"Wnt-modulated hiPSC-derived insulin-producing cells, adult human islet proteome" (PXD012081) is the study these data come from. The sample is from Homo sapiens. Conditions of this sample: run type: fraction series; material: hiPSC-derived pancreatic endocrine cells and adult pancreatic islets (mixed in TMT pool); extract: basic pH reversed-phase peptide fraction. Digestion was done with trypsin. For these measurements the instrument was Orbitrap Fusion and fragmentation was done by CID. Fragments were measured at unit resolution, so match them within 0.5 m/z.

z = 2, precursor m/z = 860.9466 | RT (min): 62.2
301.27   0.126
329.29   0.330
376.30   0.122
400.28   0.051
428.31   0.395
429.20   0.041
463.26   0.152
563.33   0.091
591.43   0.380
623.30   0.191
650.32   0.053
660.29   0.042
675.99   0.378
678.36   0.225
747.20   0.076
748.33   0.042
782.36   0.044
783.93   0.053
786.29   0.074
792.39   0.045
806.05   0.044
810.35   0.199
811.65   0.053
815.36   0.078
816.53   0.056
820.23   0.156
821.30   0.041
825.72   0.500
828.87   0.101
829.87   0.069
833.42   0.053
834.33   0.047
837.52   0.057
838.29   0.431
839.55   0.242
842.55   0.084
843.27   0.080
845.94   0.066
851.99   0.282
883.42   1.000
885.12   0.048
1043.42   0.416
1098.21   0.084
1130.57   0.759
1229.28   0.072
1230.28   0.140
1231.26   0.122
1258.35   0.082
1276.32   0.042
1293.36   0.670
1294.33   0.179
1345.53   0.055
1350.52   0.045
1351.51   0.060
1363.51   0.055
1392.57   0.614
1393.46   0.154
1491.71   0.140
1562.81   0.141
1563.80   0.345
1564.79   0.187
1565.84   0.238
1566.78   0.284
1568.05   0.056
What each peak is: 301.27 [a1] | 329.29 [b1] | 376.30 [y1] | 400.28 [a2] | 428.31 [b2] | 429.20 [b2 13C] | 463.26 [y2] | 563.33 [a3] | 591.43 [b3] | 623.30 [y3] | 650.32 [a4] | 660.29 [b4-18] | 678.36 [b4] | 786.29 [y4] | 810.35 [a5] | 838.29 [b5] | 851.99 [precursor-18^2] | 883.42 [y5] | 1043.42 [y6] | 1130.57 [y7] | 1293.36 [y8] | 1294.33 [y8 13C] | 1345.53 [b9] | 1392.57 [y9] | 1393.46 [y9 13C]
Top hit: [+229.1629]-VVYSC[+57.0215]PYC[+57.0215]SK[+229.1629] [confident, 99%]
Monoisotopic mass: 1719.8730 Da | Matched intensity: 61% | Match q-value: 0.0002 | From protein: Zinc finger protein 423 (ZNF423, Q2M1K9) | Precursor neutral mass: 1719.879 Da | Order not fixed by the main ion series: none